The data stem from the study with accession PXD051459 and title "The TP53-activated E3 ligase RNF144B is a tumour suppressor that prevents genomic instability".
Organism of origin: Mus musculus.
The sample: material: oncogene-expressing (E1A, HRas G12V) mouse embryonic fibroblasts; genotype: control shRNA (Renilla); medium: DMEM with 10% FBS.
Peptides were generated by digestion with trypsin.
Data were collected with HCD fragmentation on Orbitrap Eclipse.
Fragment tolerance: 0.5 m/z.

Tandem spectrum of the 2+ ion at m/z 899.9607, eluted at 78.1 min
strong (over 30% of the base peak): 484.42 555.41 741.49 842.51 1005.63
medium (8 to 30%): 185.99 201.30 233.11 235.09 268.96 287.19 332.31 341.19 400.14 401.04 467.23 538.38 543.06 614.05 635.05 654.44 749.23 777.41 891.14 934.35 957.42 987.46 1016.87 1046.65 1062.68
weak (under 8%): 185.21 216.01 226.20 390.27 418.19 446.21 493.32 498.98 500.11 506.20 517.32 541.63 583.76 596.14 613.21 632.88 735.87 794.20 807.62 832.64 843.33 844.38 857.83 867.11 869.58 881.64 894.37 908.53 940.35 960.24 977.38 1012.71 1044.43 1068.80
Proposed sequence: ANTMVNYYTSVAPVLR
Assignment confidence: 0.99
Modifications: none; Monoisotopic mass: 1797.9084 Da; Explained intensity: 56%; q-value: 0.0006; Protein: Polypyrimidine tract-binding protein 1 (Ptbp1, P17225); Position in protein: 106-121; Species: Mus musculus; Observed mass: 1797.907 Da
Marked peaks: 185.99: b2, 287.19: b3, 390.27: a4, 400.14: b4-H2O, 418.19: b4, 467.23: y4-NH3, 484.42: y4, 517.32: b5, 538.38: y5-NH3, 555.41: y5, 613.21: b6-H2O, 654.44: y6, 741.49: y7, 777.41: b7-NH3, 807.62: y14++, 842.51: y8, 843.33: y8 13C, 891.14: p-H2O++, 940.35: b8-NH3, 957.42: b8, 1005.63: y9